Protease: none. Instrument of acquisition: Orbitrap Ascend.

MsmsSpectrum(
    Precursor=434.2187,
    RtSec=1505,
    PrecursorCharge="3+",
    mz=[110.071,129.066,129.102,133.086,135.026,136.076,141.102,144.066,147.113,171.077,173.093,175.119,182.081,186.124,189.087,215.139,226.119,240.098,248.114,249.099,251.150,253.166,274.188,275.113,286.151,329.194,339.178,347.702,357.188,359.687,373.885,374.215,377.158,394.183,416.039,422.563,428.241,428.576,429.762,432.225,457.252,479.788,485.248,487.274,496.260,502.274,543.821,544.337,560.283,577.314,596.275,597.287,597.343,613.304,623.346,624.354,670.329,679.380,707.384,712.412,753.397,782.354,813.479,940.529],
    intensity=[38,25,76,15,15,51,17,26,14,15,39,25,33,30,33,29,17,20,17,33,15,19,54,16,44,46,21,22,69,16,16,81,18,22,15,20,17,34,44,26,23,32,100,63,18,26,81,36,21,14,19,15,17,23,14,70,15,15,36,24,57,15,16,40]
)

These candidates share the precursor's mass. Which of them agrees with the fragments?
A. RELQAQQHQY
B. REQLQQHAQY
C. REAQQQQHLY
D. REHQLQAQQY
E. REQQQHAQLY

Answer C: REAQQQQHLY. How many b and y ions match? 4 for A, 4 for B, 7 for C, 5 for D and 4 for E.

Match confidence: confident
Labelled peaks: 182.081 (y(1)), 432.225 (y(3)), 560.283 (y(4)), 286.151 (b(2)), 357.188 (b(3)), 485.248 (b(4)), 613.304 (b(5)), 339.178 (b(3)-H2O), 596.275 (b(5)-NH3), 329.194 (a(3)), 457.252 (a(4)), 394.183 (internal-QQH), 110.071 (imm(H)), 136.076 (imm(Y))